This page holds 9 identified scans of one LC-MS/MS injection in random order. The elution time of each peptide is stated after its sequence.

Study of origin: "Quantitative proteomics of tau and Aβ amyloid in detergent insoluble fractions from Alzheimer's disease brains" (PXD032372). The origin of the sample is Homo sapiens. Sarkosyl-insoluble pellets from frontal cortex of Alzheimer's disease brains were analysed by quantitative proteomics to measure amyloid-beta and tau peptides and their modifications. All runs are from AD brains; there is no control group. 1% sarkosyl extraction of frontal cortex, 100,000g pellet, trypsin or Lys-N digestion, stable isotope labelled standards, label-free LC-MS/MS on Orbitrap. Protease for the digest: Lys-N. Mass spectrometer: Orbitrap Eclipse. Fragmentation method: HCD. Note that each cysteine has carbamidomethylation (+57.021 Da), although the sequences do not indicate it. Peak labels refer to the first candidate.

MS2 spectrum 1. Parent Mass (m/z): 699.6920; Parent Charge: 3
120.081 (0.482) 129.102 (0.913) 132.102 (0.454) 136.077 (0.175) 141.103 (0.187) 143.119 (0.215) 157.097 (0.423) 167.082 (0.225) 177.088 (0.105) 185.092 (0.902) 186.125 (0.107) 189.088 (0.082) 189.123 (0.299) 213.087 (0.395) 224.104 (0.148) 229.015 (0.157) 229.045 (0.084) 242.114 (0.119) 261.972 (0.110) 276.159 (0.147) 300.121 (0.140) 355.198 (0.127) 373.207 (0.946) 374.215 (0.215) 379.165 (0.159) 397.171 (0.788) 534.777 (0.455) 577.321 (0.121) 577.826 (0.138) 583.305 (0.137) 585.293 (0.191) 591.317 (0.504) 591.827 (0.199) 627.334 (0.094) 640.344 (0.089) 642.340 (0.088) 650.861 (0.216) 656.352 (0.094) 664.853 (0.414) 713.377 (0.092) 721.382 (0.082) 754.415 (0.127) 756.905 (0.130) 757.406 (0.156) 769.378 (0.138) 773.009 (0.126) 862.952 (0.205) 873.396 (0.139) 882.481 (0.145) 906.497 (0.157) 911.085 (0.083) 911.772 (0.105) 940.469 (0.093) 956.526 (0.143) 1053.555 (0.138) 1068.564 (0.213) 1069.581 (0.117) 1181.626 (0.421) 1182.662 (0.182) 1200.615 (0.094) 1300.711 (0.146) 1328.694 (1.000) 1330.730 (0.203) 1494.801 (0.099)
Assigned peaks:
132.10	y1 +L
189.12	y2 +G
276.16	y3 +S
373.21	y4 +P
585.29	y6 +PD
769.38	y8 +PS
754.42	b6
882.48	b7 +Q
534.78	b9++ +GE
1181.63	b10 +L
591.32	b10++
1328.69	b11 +F
664.85	b11++
713.38	b12++ +P
355.20	y4-H2O
186.13	b3-H2O++
157.10	int PS-CO
167.08	int PS-H2O
185.09	int PS
213.09	int PD
224.10	int PSG-H2O
242.11	int PSG
397.17	int PSPD
120.08	immonium F
Sequence: KFLLDHQGELFPSPDPSGL (prob. 0.99)
RT: 92.4 min

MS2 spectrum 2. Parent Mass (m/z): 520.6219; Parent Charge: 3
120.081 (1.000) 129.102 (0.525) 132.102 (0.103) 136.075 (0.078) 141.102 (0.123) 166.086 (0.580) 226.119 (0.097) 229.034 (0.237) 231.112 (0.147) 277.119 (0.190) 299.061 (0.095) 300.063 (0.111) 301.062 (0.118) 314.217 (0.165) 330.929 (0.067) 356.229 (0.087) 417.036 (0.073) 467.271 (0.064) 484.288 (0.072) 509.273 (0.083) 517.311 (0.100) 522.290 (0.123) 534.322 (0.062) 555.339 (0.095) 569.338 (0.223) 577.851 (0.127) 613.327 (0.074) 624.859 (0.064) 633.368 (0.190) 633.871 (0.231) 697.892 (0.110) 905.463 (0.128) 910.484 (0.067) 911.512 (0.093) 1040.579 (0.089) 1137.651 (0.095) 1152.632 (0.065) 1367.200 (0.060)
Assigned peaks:
166.09	y1 +F
356.23	b3 +KNI
484.29	b4 +Q
613.33	b5 +E
569.34	b10++
633.37	b11++ +Q
697.89	b12++ +E
277.12	y2-H2O
226.12	b2-NH3
624.86	b11-NH3++
120.08	immonium F
633.87	b11++ isotope
Sequence: KNIQELLRAAQEF (prob. 0.99)
RT: 81.4 min

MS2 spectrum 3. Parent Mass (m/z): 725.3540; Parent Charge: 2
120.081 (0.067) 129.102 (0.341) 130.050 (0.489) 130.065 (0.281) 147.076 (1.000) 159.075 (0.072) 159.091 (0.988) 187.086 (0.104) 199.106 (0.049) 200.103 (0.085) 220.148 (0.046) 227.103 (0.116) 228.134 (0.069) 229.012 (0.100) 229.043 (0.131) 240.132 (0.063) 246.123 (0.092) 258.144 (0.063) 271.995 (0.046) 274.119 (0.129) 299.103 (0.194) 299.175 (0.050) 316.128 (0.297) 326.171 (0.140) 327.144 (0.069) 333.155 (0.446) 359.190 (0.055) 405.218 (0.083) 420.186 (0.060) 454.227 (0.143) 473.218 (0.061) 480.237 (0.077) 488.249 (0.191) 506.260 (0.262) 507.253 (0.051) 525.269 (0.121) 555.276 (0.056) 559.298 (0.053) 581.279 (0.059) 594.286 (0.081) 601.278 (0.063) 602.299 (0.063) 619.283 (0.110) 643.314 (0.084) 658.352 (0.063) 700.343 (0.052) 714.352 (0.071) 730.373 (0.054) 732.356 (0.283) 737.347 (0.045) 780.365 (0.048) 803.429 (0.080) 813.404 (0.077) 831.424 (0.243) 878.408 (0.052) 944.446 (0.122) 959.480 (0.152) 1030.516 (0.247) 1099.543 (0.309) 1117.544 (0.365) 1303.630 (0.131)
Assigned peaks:
147.08	y1 +Q
333.16	y2 +W
420.19	y3 +S
619.28	y5 +QA
944.45	y8 +PEV
258.14	b2 +KE
506.26	b4 +FT
732.36	b6 +PE
831.42	b7 +V
959.48	b8 +Q
1030.52	b9 +A
1117.54	b10 +S
1303.63	b11 +W
130.05	y1-NH3
316.13	y2-NH3
473.22	y4-H2O
601.28	y5-H2O
700.34	y6-H2O
240.13	b2-H2O
488.25	b4-H2O
507.25	b9-NH3++
1099.54	b10-H2O
643.31	b11-H2O++
803.43	a7
159.08	int AS
199.11	int TP
200.10	int QA
227.10	int PE
228.13	int VQ
246.12	int SW-CO
274.12	int SW
326.17	int PEV
454.23	int PEVQ
525.27	int PEVQA
120.08	immonium F
159.09	immonium W
Sequence: KEFTPEVQASWQ (prob. 0.99)
RT: 64.2 min

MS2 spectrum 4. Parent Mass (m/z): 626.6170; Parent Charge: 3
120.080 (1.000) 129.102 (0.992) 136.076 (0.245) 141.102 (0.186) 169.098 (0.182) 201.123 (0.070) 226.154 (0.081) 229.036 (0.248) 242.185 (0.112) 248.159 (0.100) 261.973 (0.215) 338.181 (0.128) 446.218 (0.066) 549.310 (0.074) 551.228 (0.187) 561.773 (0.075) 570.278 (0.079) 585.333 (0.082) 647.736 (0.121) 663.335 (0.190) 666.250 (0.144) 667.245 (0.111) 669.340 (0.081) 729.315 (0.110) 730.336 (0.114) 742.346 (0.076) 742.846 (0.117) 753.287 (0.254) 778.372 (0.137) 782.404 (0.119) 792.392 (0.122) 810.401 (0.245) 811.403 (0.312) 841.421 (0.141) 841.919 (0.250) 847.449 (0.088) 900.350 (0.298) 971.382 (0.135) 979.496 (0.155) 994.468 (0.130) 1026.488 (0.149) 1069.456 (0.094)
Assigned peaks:
551.23	y4
666.25	y5 +D
753.29	y6 +S
900.35	y7 +F
971.38	y8 +A
729.32	y12++
663.34	b5
810.40	b6 +F
792.39	b6-H2O
782.40	a6
120.08	immonium F
136.08	immonium Y
Sequence: KYEELFPAFSDSREC (prob. 0.99)
RT: 74.3 min

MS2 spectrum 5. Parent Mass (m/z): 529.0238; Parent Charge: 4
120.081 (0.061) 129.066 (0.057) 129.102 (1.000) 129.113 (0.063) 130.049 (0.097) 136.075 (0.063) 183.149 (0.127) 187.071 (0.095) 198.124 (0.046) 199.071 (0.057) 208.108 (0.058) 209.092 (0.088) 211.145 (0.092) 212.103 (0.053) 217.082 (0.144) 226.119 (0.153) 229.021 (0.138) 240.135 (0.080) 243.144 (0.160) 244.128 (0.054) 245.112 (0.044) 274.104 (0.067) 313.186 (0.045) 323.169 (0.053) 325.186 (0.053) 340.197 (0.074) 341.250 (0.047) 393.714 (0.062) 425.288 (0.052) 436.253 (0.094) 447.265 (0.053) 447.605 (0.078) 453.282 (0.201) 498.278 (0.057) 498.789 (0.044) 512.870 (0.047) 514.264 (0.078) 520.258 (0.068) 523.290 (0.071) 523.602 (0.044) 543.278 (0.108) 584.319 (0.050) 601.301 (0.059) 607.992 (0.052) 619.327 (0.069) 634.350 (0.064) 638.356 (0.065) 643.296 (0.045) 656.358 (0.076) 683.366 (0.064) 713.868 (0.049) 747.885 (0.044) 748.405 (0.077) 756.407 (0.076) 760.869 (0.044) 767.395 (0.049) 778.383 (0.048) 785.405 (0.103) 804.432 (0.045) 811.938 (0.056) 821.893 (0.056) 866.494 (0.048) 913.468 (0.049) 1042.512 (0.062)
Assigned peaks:
243.14	b2 +KN
340.20	b3 +P
453.28	b4 +L
498.28	b9++
683.37	b12++ +IEQ
747.89	b13++ +E
811.94	b14++ +K
584.32	b15+++ +Q
607.99	b16+++ +A
217.08	y2-H2O
274.10	y3-H2O
601.30	y6-H2O
821.89	y15-H2O++
226.12	b2-NH3
323.17	b3-NH3
436.25	b4-NH3
425.29	a4
313.19	int PSK
325.19	int NPL
543.28	int PSKET
656.36	int PSKETI
Sequence: KNPLPSKETIEQEKQAGES (prob. 0.99)
RT: 32.2 min

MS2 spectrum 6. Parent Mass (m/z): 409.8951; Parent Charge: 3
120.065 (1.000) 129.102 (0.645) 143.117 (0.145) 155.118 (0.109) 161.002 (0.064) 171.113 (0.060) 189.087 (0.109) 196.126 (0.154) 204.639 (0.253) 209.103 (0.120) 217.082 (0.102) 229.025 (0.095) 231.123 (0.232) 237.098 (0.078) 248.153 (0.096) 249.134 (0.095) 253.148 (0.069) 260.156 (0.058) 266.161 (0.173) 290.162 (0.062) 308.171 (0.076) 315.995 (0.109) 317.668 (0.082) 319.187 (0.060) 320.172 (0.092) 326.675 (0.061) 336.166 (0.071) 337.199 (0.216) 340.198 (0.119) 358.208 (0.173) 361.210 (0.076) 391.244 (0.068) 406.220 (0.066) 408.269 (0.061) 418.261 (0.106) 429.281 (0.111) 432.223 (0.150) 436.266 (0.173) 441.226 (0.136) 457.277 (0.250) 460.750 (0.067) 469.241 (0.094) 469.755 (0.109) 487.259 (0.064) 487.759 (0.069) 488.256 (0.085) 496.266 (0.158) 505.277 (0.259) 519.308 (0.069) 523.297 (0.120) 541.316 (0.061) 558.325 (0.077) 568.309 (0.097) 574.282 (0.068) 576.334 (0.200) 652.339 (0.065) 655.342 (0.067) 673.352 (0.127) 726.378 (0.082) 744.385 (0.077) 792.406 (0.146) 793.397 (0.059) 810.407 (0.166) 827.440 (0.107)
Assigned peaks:
120.07	y1 +T
418.26	y4 +KAV
519.31	y5 +T
576.33	y6 +G
792.41	y8 +SE
266.16	b2 +KH
337.20	b3 +A
436.27	b4 +V
523.30	b5 +S
652.34	b6 +E
326.68	b6++
810.41	b8 +GT
469.76	b9++ +K
505.28	b10++ +A
558.33	y6-H2O
248.15	b2-H2O
249.13	b2-NH3
319.19	b3-H2O
320.17	b3-NH3
253.15	b5-H2O++
317.67	b6-H2O++
460.75	b9-H2O++
496.27	b10-H2O++
408.27	a4
143.12	int AV-CO
171.11	int AV
189.09	int SE-CO
209.10	int HA
217.08	int SE
308.17	int HAV
358.21	int GTKA
Sequence: KHAVSEGTKAVT (prob. 0.99)
RT: 16.0 min

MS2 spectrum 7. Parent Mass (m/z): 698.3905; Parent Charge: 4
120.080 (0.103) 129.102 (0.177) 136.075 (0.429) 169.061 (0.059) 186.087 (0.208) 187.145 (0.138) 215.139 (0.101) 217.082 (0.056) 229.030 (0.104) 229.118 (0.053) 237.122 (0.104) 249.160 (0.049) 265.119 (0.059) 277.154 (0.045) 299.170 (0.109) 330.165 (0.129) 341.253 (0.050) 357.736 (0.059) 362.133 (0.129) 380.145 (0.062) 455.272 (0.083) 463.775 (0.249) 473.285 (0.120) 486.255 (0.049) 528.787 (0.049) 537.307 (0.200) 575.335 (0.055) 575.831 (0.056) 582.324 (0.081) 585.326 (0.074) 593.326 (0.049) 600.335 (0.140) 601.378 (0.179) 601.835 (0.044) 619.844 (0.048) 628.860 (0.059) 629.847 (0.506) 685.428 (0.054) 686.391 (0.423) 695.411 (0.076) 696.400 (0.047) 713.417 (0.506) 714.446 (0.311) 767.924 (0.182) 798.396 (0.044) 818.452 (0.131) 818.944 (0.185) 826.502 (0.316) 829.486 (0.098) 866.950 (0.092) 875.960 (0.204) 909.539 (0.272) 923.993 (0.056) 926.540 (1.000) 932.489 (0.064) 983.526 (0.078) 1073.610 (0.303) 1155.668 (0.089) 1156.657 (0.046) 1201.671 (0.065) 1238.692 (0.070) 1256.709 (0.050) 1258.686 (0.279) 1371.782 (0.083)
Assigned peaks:
473.29	y4
601.38	y5 +K
357.74	y6++ +I
829.49	y7 +D
926.54	y8 +P
463.78	y8++
1073.61	y9 +F
537.31	y9++
1201.67	y10 +Q
1258.69	y11 +G
629.85	y11++
1371.78	y12 +L
686.39	y12++
767.92	y13++ +Y
818.45	y14++ +T
875.96	y15++ +D
932.49	y16++ +L
341.25	b3 +KLV
600.34	b6 +DGS
713.42	b7 +L
826.50	b8 +L
1155.67	b11 +TLD
1256.71	b12 +T
628.86	b12++
528.79	y9-NH3++
866.95	y15-H2O++
582.32	b6-H2O
695.41	b7-H2O
696.40	b7-NH3
909.54	b9-H2O
455.27	b9-H2O++
1238.69	b12-H2O
619.84	b12-H2O++
923.99	b17-H2O++
685.43	a7
186.09	int GQ
187.15	int LT-CO
215.14	int LT
217.08	int DT
229.12	int LD
237.12	int TY-CO
249.16	int YL-CO
265.12	int TY
277.15	int YL
299.17	int LGQ
330.17	int TLD
362.13	int DTY-H2O
380.15	int DTY
120.08	immonium F
136.08	immonium Y
Sequence: KLVDGSLLTLDTYLGQFPDIKNRIA (prob. 0.99)
RT: 104.3 min

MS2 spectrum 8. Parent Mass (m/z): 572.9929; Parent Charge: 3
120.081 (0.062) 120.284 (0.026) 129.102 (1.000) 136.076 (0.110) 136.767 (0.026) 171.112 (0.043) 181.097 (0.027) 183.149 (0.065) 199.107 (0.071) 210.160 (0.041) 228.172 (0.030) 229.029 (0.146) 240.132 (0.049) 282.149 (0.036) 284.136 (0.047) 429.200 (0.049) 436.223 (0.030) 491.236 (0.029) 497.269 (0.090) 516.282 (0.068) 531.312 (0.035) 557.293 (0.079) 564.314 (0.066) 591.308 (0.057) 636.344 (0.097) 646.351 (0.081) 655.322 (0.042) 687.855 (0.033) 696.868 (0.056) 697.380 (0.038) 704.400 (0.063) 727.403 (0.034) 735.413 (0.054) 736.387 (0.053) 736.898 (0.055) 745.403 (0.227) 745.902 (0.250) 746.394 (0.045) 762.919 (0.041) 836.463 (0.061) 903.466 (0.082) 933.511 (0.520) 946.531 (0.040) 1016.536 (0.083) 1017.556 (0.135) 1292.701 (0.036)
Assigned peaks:
436.22	y3 +NFR
636.34	y5 +TV
735.41	y6 +V
836.46	y7 +T
933.51	y8 +P
531.31	y9++ +K
646.35	y11++ +TE
696.87	y12++ +T
745.40	y13++ +P
497.27	y13+++
228.17	b2 +KV
736.39	y13-H2O++
736.90	y13-NH3++
210.16	b2-H2O
762.92	b14-H2O++
429.20	int PTTE
557.29	int PTTEK
120.08	immonium F
745.90	y13++ isotope
Sequence: KVPTTEKPTVTVNFR (prob. 0.99)
RT: 42.1 min

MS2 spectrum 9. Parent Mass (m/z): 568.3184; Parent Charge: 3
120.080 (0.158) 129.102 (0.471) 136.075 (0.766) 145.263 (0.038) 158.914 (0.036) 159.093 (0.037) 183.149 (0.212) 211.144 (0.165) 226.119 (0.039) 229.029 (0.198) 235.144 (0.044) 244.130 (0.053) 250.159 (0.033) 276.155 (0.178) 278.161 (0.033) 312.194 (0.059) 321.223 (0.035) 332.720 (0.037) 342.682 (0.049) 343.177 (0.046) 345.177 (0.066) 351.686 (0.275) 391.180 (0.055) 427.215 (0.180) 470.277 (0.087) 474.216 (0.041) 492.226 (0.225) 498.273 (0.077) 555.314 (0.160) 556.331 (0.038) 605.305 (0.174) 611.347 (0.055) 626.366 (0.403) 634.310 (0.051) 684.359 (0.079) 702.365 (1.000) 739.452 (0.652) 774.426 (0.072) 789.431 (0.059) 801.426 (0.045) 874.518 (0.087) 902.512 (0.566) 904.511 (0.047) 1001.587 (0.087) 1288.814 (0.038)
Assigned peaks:
276.16	y2 +KE
391.18	y3 +D
492.23	y4 +T
605.31	y5 +L
702.37	y6 +P
351.69	y6++
801.43	y7 +V
470.28	b4
626.37	b6 +GV
739.45	b7 +I
902.51	b8 +Y
1001.59	b9 +V
474.22	y4-H2O
684.36	y6-H2O
342.68	y6-H2O++
343.18	y6-NH3++
321.22	b3-H2O
874.52	a8
183.15	int PL-CO
211.14	int PL
244.13	int DK
345.18	int TDK
427.22	int PLTD
498.27	int PLMGV
555.31	int PLTDK
136.08	immonium Y
Sequence: KPLMGVIYVPLTDKE (prob. 0.99)
RT: 81.5 min